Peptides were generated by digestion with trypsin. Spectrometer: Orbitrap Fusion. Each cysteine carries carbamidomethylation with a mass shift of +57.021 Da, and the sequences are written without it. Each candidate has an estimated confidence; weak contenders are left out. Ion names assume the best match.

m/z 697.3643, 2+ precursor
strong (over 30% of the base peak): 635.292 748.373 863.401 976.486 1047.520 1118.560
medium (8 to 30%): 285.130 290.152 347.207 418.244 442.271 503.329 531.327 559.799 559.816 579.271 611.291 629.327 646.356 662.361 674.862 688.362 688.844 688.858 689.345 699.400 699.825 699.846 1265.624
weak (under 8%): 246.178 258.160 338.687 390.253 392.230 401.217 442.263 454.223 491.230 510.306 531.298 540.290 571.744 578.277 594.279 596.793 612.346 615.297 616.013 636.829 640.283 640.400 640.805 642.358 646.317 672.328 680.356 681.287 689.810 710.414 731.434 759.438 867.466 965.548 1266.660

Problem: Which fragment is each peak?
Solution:
863.401,y8
748.373,y7
635.292,y6
1118.560,y11
976.486,y9
1047.520,y10
646.356,b6
418.244,b4
531.327,b5
503.329,a5
688.858,precursor-NH3^2
688.362,precursor-H2O^2
347.207,b3
629.327,b6-NH3
1265.624,y12
401.217,b4-NH3
759.438,b7
258.160,b2-H2O

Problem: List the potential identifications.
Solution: KFAAIDIGSNAMR
Assignment confidence: near certain, 99%
Could also be: -

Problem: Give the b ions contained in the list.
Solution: b3, b4, b5, b6 and b7.

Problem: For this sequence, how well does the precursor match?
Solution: The calculated m/z equals 697.3665; accordingly, the error equals -3.1 ppm.